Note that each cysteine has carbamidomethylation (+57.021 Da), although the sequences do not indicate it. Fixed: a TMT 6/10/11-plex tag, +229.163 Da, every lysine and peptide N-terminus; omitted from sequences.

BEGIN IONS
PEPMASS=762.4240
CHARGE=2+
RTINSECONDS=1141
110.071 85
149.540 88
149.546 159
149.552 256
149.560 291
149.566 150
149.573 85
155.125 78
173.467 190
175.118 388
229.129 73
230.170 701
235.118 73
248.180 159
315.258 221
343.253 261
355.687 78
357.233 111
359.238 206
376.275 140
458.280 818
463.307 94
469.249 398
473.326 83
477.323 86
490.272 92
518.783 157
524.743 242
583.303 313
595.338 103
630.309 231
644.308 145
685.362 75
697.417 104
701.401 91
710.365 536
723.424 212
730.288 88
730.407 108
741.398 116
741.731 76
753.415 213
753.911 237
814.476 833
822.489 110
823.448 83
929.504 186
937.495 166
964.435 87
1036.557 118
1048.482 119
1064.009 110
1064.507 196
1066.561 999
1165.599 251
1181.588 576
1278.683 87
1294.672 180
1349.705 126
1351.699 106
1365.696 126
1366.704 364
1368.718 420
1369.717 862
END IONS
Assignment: IDHDLNVELAR
Assignment confidence: 99%
Modified residues: only the fixed ones
Molecular formula: C63[13C]4H111N18[15N]O21
Monoisotopic mass: 1522.8306 Da
Share of listed intensity explained: 55%
Protein: NAD-dependent epimerase/dehydratase domain-containing protein (CTHT_0041370, G0SA86)
Observed mass: 1522.833 Da
Residues whose order the peaks leave open: none
Assigned peaks:
110.071  immonium H
175.118  y1
229.129  y2-NH3
230.170  intact tag
315.258  a1
343.253  b1
359.238  y3
458.280  b2
469.249  b6 2+
518.783  b7 2+
583.303  b8 2+
595.338  b3
710.365  b4
753.415  precursor-H2O 2+
753.911  precursor-NH3 2+
814.476  y7
823.448  b5
929.504  y8
937.495  b6
1036.557  b7
1066.561  y9
1165.599  b8
1181.588  y10
1278.683  b9

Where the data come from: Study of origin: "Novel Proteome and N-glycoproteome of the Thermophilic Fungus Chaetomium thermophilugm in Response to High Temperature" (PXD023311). Sample organism: Thermochaetoides thermophila. Sample details: strain: CGMCC 3.17990; material: mycelium; medium: CCM medium; time: 3 days growth; temperature: 30, 50 and 55 °C mixed in one TMT set; fraction: 10. The proteins underwent trypsin digestion. Recorded with HCD fragmentation (instrument: Q Exactive Plus).